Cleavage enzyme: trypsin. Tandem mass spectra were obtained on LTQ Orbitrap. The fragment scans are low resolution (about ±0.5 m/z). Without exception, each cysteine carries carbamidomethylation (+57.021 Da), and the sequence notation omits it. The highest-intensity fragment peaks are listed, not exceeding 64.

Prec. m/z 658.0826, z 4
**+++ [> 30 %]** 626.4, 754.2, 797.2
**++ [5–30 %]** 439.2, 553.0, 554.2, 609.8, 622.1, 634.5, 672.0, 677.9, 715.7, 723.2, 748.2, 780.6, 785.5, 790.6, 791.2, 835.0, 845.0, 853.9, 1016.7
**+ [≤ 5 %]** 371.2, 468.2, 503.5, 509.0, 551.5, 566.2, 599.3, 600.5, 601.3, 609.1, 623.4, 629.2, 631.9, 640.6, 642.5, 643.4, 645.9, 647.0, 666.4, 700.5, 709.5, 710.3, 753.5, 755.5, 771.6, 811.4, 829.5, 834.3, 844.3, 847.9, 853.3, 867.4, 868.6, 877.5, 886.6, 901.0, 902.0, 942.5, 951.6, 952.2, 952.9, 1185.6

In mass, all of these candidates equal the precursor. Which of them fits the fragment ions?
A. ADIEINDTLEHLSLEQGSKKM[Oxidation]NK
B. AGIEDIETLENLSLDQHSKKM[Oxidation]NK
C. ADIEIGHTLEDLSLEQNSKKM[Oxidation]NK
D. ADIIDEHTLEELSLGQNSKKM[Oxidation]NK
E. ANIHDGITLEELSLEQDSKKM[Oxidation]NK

B

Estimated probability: 0.98
Matched peaks:
y11^2+	666.4
y15^2+	901.0
y16^2+	951.6
y18^3+	715.7
y19^3+	754.2
y20^3+	797.2
y22^3+	853.9
b4	371.2
b6	599.3
b8	829.5
b5-H2O	468.2
b8-H2O	811.4